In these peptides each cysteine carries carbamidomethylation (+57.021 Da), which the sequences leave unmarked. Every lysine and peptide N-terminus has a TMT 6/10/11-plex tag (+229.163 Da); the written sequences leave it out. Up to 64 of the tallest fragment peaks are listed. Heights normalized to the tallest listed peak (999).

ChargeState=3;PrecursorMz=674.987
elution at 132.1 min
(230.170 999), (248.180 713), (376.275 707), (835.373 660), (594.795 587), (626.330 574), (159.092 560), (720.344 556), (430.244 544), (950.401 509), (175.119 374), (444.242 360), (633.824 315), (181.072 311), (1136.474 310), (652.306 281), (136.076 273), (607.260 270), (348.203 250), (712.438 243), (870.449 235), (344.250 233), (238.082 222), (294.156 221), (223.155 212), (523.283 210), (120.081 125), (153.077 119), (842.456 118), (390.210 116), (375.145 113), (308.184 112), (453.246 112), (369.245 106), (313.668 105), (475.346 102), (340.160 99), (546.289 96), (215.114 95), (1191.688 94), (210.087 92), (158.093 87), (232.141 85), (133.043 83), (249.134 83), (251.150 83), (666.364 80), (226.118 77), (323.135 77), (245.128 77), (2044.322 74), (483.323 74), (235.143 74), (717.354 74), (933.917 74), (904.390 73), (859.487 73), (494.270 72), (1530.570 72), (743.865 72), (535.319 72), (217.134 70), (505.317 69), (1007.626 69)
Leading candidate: RPCPFWN(+0.98)DISQCGR (0.99)
Mods: deamidation on N7
Formula: C84[13C]4H132N25[15N]O25S2
Theoretical neutral mass: 2021.9403 Da
Intensity explained: 51%
From protein: ERO1-like protein alpha (ERO1A, Q96HE7)
Neutral mass: 2021.939 Da
Order not fixed by the main ion series: R1-P2, C3-F5, S10-C12
Fragment assignments: 175.119 is y1, 232.141 is y2, 607.260 is y5, 720.344 is y6, 835.373 is y7, 950.401 is y8, 1136.474 is y9, 483.323 is b2, 444.242 is b5 2+, 594.795 is b7 2+, 652.306 is b8 2+, 158.093 is y1-NH3, 215.114 is y2-NH3, 375.145 is y3-NH3, 626.330 is b3-NH3, 313.668 is b3-NH3 2+, 870.449 is b5-NH3, 217.134 is int(PF-CO), 245.128 is int(PF), 120.081 is imm. F, 133.043 is imm. C(cam), 159.092 is imm. W, 230.170 is whole tag

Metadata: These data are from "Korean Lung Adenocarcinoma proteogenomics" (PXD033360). The sample derives from Homo sapiens. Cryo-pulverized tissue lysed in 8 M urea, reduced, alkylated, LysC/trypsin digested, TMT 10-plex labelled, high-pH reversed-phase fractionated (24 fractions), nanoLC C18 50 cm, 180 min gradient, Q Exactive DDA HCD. Conditions of this sample: material: lung tissue; clinical group: never-smoker lung adenocarcinoma without EGFR or ALK alteration; extract: tryptic peptides, high-pH reversed-phase fraction, global proteome; fraction: 17. Enzymatic digestion was performed using trypsin. Instrument used: Q Exactive. Fragmentation used: HCD.